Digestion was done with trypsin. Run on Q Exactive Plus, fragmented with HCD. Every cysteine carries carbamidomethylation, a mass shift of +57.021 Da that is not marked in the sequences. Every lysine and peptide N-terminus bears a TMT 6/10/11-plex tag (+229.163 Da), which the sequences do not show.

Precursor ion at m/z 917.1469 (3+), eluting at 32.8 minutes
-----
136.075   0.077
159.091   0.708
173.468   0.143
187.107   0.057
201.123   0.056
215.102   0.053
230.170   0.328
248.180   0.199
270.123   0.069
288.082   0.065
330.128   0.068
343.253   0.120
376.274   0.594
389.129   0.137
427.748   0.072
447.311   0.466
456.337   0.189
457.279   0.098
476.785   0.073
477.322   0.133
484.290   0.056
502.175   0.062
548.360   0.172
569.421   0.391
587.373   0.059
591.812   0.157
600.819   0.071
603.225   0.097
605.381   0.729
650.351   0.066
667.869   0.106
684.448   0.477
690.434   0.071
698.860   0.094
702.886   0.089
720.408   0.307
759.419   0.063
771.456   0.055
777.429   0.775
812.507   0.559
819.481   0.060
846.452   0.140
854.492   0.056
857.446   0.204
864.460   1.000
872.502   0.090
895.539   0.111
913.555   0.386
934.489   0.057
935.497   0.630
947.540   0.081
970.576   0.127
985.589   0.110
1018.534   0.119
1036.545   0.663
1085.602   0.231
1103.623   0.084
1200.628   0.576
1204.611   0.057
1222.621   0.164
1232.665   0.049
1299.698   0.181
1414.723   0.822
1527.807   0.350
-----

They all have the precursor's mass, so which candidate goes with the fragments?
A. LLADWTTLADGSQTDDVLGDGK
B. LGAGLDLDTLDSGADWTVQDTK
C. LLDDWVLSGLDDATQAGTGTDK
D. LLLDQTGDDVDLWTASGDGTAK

D = LLLDQTGDDVDLWTASGDGTAK. b and y ions matched in the spectrum: 3 for A, 6 for B, 3 for C and 22 for D.

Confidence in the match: confident
Explained peaks: 159.091 imm. W, 187.107 internal-DV-CO, 215.102 internal-DV, 230.170 tag ion, 288.082 internal-GDD, 330.128 internal-DDV, 343.253 b1, 376.274 y1, 389.129 internal-TGDD, 447.311 y2, 456.337 b2, 548.360 y3, 569.421 b3, 587.373 y4-H2O, 605.381 y4, 684.448 b4, 720.408 y5, 759.419 y6-H2O, 777.429 y6, 812.507 b5, 846.452 y7-H2O, 864.460 y7, 895.539 b6-H2O, 913.555 b6, 935.497 y8, 970.576 b7, 1018.534 y9-H2O, 1036.545 y9, 1085.602 b8, 1200.628 b9, 1204.611 y10-H2O, 1222.621 y10, 1299.698 b10, 1414.723 b11, 1527.807 b12